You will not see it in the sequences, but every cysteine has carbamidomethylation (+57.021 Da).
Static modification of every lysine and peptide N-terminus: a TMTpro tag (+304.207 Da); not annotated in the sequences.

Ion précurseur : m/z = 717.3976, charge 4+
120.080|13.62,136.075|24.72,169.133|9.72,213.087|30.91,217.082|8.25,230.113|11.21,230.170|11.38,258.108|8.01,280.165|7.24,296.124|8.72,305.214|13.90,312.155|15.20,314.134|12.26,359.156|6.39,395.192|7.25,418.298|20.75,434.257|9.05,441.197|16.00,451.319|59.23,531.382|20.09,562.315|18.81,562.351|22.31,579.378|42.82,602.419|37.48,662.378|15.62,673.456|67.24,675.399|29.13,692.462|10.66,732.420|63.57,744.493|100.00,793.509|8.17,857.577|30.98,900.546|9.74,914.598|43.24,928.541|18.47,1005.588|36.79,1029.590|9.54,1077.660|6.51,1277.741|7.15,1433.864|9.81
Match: LLAAALGYSEQPDVEPDTLQK
ID confidence: secure
Alternatives: none in contention
Modified residues: only the fixed ones; Formula: C116[13C]14H210N26[15N]4O41; Bond coverage: 13 of 20; Protein match: DIS3-like exonuclease 2 (Dis3l2, Q8CI75); Organism: Mus musculus; Precursor neutral mass: 2865.561 Da; Order not fixed by the main ion series: S9-E15, P16-D17
Peak identities:
120.080|13.62 (unassigned),136.075|24.72 (imm(Y)),169.133|9.72 (unassigned),213.087|30.91 (internal-PD),217.082|8.25 (internal-SE),230.113|11.21 (internal-EQ-CO),230.170|11.38 (unassigned),258.108|8.01 (internal-EQ),280.165|7.24 (unassigned),296.124|8.72 (internal-PDT-H2O),305.214|13.90 (intact tag),312.155|15.20 (internal-PDV),314.134|12.26 (internal-PDT),359.156|6.39 (unassigned),395.192|7.25 (unassigned),418.298|20.75 (b1),434.257|9.05 (unassigned),441.197|16.00 (internal-PDVE),451.319|59.23 (y1),531.382|20.09 (b2),562.315|18.81 (unassigned),562.351|22.31 (y2-NH3),579.378|42.82 (y2),602.419|37.48 (b3),662.378|15.62 (unassigned),673.456|67.24 (b4),675.399|29.13 (unassigned),692.462|10.66 (y3),732.420|63.57 (unassigned),744.493|100.00 (b5),793.509|8.17 (y4),857.577|30.98 (b6),900.546|9.74 (unassigned),914.598|43.24 (b7),928.541|18.47 (unassigned),1005.588|36.79 (y6),1029.590|9.54 (unassigned),1077.660|6.51 (b8),1277.741|7.15 (unassigned),1433.864|9.81 (unassigned)

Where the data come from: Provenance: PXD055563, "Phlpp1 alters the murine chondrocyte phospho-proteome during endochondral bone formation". The sample was obtained from Mus musculus. Peptides were produced with trypsin as the protease. Recorded on Orbitrap Fusion Lumos.